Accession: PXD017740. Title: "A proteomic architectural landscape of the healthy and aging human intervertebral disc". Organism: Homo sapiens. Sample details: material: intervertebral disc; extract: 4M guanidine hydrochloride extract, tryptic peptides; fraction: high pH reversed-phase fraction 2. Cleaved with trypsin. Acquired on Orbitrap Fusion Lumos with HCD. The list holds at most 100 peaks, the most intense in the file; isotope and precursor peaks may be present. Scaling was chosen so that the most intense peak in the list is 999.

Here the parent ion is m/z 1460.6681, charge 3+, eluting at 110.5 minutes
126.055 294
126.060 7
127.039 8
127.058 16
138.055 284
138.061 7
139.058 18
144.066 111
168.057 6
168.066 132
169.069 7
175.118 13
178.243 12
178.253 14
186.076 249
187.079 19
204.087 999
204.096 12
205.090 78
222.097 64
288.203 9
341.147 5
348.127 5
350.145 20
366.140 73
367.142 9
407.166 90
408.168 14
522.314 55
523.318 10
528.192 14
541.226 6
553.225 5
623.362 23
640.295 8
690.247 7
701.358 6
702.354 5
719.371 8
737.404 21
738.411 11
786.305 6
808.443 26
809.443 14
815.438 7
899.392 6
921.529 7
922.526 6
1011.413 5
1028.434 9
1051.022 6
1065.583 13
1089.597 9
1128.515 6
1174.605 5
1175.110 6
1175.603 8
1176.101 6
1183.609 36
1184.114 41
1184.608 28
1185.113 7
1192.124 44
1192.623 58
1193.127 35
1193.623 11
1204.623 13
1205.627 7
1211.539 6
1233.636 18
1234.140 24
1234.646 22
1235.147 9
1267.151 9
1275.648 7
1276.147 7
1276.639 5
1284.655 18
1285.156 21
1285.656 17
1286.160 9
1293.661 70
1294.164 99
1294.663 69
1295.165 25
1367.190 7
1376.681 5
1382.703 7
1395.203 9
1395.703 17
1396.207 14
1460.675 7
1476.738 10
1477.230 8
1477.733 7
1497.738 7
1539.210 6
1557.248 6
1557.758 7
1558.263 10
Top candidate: LGLSFNSISAVDNGSLANTPHLR with an N-glycan of about 1997 Da, composition not settled
Confidence in the match: fairly high, 90%
Other candidates: n/a
Matched peaks:
HexNAc oxonium 204.087
HexNAc fragment oxonium 138.055
HexNAc-H2O oxonium 186.076
HexNAc-2H2O oxonium 168.066
HexNAc fragment oxonium 144.066
Y1²⁺ iso1 1294.164
HexNAc oxonium iso1 205.090
HexHexNAc oxonium 366.140
Y1²⁺ 1293.661
Y1²⁺ iso2 1294.663
Y0²⁺ iso1 1192.623
y4 522.314
Y0²⁺ 1192.124
Y0²⁺ iso2 1193.127
y7 808.443
Y1²⁺ iso3 1295.165
y5 623.362
y6 737.404
HexNAc-H2O oxonium iso1 187.079
HexNAc fragment oxonium iso1 139.058
y7 iso1 809.443
Hex2HexNAc oxonium 528.192
y10 1065.583
y1 175.118
b12 1204.623
Y0²⁺ iso3 1193.623
y6 iso1 738.411
y4 iso1 523.318
HexHexNAc oxonium iso1 367.142
b12 iso1 1205.627
HexNAc-2H2O oxonium iso1 169.069
precursor³⁺ 1460.675